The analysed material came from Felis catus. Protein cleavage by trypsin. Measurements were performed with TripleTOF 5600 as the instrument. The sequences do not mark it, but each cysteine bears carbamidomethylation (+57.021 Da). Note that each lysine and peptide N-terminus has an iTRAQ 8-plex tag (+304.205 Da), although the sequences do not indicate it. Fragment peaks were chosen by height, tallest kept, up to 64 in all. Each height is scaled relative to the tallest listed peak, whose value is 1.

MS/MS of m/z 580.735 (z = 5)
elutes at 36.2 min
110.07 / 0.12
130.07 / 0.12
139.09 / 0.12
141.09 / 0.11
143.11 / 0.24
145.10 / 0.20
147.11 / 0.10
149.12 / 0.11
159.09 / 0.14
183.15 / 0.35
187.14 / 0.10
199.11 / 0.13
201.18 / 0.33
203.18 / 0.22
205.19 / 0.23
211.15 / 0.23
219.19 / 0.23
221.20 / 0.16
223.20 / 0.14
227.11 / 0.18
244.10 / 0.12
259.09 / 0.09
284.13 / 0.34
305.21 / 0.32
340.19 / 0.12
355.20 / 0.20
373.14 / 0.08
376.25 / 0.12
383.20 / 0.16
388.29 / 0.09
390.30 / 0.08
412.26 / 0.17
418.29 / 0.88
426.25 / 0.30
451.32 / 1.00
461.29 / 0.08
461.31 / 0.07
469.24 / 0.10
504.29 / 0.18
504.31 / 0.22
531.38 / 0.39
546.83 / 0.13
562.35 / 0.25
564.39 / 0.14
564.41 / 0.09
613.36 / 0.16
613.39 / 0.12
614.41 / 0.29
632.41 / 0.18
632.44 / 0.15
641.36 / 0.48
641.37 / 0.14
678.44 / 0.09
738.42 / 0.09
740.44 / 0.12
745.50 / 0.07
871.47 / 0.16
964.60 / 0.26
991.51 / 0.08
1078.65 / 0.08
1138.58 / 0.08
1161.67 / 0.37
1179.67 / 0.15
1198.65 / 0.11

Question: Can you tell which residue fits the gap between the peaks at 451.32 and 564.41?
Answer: Gap: 113.09 | Match: leucine or isoleucine (L/I) | Residue mass: 113.08

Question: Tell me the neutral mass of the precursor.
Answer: 2898.639 Da [(m/z − 1.00728) × 5].

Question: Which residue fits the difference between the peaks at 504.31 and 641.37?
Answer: Between the peaks lies a gap of 137.06, matching histidine (H), for which the residue mass is 137.06.

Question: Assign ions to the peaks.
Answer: 451.32: y1 +K, 564.41: y2 +L, 1078.65: y7, 376.25: b1 +A, 504.31: b2 +Q, 641.37: b3 +H, 738.42: b4 +P, 426.25: b5(2+) +L, 964.60: b6 +L, 546.83: b7(2+) +Q, 1179.67: b8 +S, 1161.67: b8-H2O, 613.36: a3, 284.13: int(PEG), 355.20: int(GVPT), 383.20: int(PEGV), 110.07: immonium H, 305.21: intact tag

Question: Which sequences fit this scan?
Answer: {"AQHPLLQSLFPEGVPTQTSLK": "99%"}